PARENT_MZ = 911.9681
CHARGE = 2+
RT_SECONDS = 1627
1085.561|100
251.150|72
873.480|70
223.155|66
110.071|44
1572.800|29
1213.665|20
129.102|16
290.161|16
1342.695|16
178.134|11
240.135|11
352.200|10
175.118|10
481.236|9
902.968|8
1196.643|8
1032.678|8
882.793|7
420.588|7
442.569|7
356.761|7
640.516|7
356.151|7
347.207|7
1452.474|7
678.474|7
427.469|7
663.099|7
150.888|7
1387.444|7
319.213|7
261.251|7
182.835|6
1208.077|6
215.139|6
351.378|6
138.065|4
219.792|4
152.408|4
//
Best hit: HLTEEKPDGLINEATR
Estimated confidence: near certain, 99%
Modifications: none
Molecular formula: C77H127N23O28
Explained intensity: 71%
Precursor neutral mass: 1821.922 Da
Matched peaks: 175.118 y1 +R | 347.207 y3 +AT | 873.480 y8 | 1085.561 y10 +PD | 1213.665 y11 +K | 1342.695 y12 +E | 1572.800 y14 +TE | 251.150 b2 +HL | 352.200 b3 +T | 481.236 b4 +E | 1196.643 y11-NH3 | 223.155 a2 | 902.968 precursor-H2O^2+ | 215.139 LT internal | 110.071 imm H

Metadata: The sample: run type: standard. Fragmentation was done with HCD. Source: synthetic peptides.